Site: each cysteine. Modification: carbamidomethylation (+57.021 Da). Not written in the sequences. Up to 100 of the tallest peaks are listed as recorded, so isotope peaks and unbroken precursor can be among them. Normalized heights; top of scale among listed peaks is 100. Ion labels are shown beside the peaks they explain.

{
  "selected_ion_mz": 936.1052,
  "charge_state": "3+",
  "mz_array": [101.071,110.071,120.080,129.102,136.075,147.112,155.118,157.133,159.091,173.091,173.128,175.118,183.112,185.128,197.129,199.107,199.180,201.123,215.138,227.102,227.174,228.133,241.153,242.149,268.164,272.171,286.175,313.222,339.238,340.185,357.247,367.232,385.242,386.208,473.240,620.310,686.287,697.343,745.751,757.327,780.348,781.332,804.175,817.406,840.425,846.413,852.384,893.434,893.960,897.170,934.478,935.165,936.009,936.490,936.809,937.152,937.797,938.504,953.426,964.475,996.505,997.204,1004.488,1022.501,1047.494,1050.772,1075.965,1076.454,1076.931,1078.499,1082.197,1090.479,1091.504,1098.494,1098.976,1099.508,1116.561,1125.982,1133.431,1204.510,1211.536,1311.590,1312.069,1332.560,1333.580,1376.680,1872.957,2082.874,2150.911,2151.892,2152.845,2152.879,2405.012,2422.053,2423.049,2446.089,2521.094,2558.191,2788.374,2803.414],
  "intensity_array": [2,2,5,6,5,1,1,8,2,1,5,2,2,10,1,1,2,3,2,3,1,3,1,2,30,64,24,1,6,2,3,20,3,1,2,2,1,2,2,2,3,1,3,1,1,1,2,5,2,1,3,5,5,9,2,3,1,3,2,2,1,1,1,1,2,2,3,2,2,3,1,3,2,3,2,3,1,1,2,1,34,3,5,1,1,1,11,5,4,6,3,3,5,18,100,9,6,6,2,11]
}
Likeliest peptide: no peptide assigned
Observed mass: 2805.294 Da

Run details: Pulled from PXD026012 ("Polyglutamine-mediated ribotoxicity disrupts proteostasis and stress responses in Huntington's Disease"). The study covers Homo sapiens and Mus musculus. Recorded for this sample: method: HCD, Orbitrap MS/MS peak list (MaxQuant). Protease for the digest: trypsin. Peaks come from MaxQuant's processed lists, in which most multiply charged fragments are given as 1+.